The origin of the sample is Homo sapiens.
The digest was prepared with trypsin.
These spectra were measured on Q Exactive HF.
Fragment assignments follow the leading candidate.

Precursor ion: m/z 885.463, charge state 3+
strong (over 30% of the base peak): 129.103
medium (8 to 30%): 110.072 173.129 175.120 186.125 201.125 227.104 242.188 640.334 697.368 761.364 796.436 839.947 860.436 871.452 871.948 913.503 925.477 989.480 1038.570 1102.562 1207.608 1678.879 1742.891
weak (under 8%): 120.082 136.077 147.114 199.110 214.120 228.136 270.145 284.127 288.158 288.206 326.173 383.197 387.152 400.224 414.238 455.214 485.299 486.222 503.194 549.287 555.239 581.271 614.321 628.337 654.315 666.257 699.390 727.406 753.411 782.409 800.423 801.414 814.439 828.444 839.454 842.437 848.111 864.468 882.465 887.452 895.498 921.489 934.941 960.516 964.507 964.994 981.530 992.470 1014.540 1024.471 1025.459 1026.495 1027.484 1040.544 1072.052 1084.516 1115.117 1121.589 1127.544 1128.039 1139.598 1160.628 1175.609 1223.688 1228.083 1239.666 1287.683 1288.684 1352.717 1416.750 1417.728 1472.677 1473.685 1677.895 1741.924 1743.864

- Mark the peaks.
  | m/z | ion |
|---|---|
| 175.120 | y1 |
| 199.110 | b4-NH3^2 |
| 242.188 | b2 |
| 288.206 | y2 |
| 326.173 | int(VPE) |
| 387.152 | int(GDVD) |
| 400.224 | int(KGDV) |
| 414.238 | b4 |
| 455.214 | int(PEVE) |
| 549.287 | y4 |
| 628.337 | b6 |
| 640.334 | int(PEVEGK) |
| 697.368 | y6-CH4SO |
| 727.406 | b7 |
| 761.364 | y6 |
| 796.436 | b8-H2O |
| 814.439 | b8 |
| 839.454 | y15-CH4SO^2 |
| 842.437 | y7-H2O |
| 860.436 | y7 |
| 871.452 | y15^2 |
| 871.948 | y15^2 M+1 |
| 895.498 | b9-H2O |
| 913.503 | b9 |
| 925.477 | y8-CH4SO |
| 964.507 | y17^2 |
| 989.480 | y8 |
| 1038.570 | y9-CH4SO |
| 1102.562 | y9 |
| 1121.589 | b11-H2O |
| 1139.598 | b11 |
| 1223.688 | y11-CH4SO |
| 1287.683 | y11 |
| 1288.684 | y11 M+1 |
| 1677.895 | y15-CH4SO |

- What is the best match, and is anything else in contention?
  #1 IKGDVDVSVPEVEGKLEVPDM(+15.99)NIR [0.99]

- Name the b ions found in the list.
  b2, b4, b6, b7, b8, b9 and b11.

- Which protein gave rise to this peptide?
  Neuroblast differentiation-associated protein AHNAK (AHNAK, Q09666), residues 2467 to 2490.

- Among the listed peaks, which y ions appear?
  y1, y2, y4, y6, y7, y8, y9, y11, y15 and y17.